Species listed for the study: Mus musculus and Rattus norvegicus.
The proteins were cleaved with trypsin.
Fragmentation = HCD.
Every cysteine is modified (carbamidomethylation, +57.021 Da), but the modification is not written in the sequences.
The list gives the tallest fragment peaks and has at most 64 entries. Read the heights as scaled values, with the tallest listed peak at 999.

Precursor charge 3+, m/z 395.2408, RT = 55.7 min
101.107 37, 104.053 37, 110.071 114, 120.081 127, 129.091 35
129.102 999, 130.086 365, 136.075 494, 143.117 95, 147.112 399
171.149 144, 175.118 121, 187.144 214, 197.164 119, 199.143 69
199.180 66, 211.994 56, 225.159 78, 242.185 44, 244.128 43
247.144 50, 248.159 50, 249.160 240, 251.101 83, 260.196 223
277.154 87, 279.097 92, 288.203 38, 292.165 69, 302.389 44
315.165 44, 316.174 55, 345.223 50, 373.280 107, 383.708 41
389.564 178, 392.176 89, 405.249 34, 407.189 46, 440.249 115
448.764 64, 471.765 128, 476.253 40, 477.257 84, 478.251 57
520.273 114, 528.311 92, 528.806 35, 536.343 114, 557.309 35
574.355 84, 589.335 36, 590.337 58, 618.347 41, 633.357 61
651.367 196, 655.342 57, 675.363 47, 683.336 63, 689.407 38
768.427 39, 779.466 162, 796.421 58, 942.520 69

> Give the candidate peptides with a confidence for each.
KLYKDYLLK
Estimated confidence: firm, 99%

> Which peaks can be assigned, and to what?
{"y1": 147.112, "y2": 260.196, "y3": 373.280, "y3^2": 187.144, "y4": 536.343, "y5": 651.367, "y6": 779.466, "y7": 942.520, "y7^2": 471.765, "y8^2": 528.311, "b2": 242.185, "b3": 405.249, "y1-18": 129.102, "y1-17": 130.086, "y5-18": 633.357, "b2-17": 225.159, "b5-17^2": 316.174, "a1": 101.107, "prec-17^3": 389.564, "KD internal": 244.128, "LY-28 internal": 249.160, "DY-28 internal": 251.101, "LY internal": 277.154, "DY internal": 279.097, "YK internal": 292.165, "DYL internal": 392.176, "YKD internal": 407.189, "LYKD internal": 520.273, "immonium Y": 136.075, "y8^2 13C": 528.806}

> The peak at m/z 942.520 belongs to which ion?
For m/z 942.520, the assignment is y7: the last 7 residues (YKDYLLK), charge 1+.

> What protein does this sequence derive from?
Metabotropic glutamate receptor 3 (Grm3, Q9QYS2, Mus musculus), residues 429 to 437.

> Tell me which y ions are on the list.
y1, y2, y3, y4, y5, y6, y7 and y8.

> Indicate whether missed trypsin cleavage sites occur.
2 left uncut: after K1 and K4.